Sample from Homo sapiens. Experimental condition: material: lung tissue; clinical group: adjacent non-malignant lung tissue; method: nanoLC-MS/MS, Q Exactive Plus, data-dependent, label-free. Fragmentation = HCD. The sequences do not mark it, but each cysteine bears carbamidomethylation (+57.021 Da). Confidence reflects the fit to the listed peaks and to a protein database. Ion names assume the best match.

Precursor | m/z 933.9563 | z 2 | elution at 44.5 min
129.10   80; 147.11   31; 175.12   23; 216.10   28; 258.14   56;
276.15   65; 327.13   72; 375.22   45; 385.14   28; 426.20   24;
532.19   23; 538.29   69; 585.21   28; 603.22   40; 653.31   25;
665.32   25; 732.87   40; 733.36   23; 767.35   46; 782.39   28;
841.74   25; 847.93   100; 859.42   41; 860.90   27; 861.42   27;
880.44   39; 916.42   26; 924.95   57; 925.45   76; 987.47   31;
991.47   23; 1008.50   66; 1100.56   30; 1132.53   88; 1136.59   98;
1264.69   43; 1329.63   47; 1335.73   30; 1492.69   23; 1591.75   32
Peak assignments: {"y1": 147.11, "y2": 276.15, "y3": 375.22, "y4": 538.29, "y5": 653.31, "y6": 767.35, "y7": 880.44, "y8": 1008.50, "y9": 1136.59, "y10": 1264.69, "y11": 1335.73, "y14(2+)": 847.93, "b5": 532.19, "b6": 603.22, "b8": 859.42, "b9": 987.47, "b10": 1100.56, "b12": 1329.63, "b12(2+)": 665.32, "b13": 1492.69, "b14": 1591.75, "b15(2+)": 860.90, "y1-H2O": 129.10, "y2-H2O": 258.14, "y8-NH3": 991.47, "b4-H2O": 385.14, "b6-H2O": 585.21, "prec-H2O(2+)": 924.95, "prec-NH3(2+)": 925.45}
Possible sequences:
1) GDTEEAKKQINDYVEK: 99%
Modified residues: none | Chemical formula: C79H127N21O31 | Mass error: -1.4 ppm | Intensity explained: 77% | Protein: Alpha-1-antitrypsin (SERPINA1, P01009) | Species: Homo sapiens | Measured neutral mass: 1865.898 Da | Stretches of unproven order: G1-D2, T3-E5